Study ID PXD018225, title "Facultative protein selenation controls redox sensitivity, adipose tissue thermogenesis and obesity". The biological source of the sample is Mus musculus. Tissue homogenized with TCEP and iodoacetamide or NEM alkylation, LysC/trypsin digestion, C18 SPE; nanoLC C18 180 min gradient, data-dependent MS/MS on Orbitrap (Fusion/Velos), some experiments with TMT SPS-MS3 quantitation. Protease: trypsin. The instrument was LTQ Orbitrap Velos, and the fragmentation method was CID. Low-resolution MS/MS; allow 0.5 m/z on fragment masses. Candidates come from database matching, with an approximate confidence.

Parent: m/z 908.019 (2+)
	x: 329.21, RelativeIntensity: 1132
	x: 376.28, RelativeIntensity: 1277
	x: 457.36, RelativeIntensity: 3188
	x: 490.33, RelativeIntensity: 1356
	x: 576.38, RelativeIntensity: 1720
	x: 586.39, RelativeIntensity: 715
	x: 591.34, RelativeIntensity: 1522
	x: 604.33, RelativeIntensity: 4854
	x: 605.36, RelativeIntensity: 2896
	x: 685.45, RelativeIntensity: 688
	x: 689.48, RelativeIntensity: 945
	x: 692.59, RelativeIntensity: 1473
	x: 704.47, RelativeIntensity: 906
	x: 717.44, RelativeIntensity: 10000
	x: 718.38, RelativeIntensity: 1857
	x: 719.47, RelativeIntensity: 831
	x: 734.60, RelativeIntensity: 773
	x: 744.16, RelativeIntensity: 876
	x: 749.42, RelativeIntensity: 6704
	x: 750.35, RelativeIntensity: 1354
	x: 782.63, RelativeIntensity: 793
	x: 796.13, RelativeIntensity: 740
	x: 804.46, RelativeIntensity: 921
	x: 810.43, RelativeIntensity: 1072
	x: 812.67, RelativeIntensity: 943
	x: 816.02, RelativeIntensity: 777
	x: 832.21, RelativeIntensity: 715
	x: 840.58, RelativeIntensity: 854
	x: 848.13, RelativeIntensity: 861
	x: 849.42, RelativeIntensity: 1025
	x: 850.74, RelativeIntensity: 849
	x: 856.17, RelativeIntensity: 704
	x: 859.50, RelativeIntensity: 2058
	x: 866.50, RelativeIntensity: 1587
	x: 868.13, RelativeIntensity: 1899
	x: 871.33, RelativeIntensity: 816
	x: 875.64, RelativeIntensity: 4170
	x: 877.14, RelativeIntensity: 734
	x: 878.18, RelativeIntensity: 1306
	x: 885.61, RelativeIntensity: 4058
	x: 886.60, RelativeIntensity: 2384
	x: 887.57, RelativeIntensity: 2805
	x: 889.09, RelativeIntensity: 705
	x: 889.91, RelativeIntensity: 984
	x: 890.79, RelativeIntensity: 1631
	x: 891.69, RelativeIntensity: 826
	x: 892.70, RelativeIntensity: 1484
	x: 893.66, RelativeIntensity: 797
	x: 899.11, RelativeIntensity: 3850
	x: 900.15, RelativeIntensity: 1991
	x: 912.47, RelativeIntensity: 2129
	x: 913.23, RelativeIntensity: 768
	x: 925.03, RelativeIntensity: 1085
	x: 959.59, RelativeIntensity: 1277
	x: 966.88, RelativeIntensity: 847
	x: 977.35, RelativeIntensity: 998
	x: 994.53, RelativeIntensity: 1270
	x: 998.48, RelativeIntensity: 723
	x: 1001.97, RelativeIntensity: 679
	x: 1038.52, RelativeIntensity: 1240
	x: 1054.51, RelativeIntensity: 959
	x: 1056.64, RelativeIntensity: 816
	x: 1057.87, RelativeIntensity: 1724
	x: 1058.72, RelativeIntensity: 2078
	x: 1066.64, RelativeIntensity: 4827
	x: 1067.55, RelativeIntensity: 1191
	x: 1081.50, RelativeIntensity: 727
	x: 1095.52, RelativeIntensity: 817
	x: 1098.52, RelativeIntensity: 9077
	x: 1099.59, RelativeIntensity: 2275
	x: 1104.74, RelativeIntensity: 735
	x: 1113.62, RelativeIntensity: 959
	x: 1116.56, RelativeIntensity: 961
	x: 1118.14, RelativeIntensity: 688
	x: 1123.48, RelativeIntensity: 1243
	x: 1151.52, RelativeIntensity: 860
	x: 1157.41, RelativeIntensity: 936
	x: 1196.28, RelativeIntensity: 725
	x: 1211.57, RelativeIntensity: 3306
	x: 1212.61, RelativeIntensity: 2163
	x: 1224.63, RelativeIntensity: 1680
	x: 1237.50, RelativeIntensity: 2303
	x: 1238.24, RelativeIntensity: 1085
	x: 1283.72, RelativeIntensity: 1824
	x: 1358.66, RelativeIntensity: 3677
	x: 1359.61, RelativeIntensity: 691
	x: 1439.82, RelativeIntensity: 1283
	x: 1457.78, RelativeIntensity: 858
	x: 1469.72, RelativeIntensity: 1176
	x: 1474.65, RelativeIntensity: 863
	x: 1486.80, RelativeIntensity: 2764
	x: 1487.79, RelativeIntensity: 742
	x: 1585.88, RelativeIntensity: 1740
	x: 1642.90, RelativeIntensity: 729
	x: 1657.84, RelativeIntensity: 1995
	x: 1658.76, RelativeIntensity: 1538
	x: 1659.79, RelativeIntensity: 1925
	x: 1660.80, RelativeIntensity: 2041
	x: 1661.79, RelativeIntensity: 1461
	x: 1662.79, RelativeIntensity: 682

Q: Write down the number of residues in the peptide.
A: It contains 11 residues.

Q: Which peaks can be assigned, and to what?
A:
376.28  y1 +K[TMT6plex]
490.33  y2 +N
591.34  y3 +T
749.42  y5 +GT
912.47  y6 +Y
1098.52  y7 +W
1211.57  y8 +L
1358.66  y9 +F
1486.80  y10 +Q
744.16  y10++
329.21  b1 +[TMT6plex]-V
457.36  b2 +Q
604.33  b3 +F
717.44  b4 +L
1066.64  b6 +WY
1123.48  b7 +G
1224.63  b8 +T
1439.82  b10 +TN
1081.50  y7-NH3
1469.72  y10-NH3
586.39  b3-H2O
576.38  a3
689.48  a4
899.11  p-H2O++
718.38  b4 isotope
750.35  y5 isotope
1067.55  b6 isotope
1099.59  y7 isotope
1212.61  y8 isotope
1359.61  y9 isotope
1487.79  y10 isotope

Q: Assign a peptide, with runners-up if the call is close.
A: [TMT6plex]-VQFLWYGTTNK[TMT6plex]
Chance of being right: 0.99
Other contenders: none found

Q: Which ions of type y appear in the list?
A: y1, y2, y3, y5, y6, y7, y8, y9 and y10.

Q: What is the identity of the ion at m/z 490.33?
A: The peak at m/z 490.33 is assigned to y2, which represents the last 2 residues (NK), charge 1+.

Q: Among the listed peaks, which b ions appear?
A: b1, b2, b3, b4, b6, b7, b8 and b10.

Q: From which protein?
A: Alpha-mannosidase 2 (Man2a1, P27046), residues 792 to 802.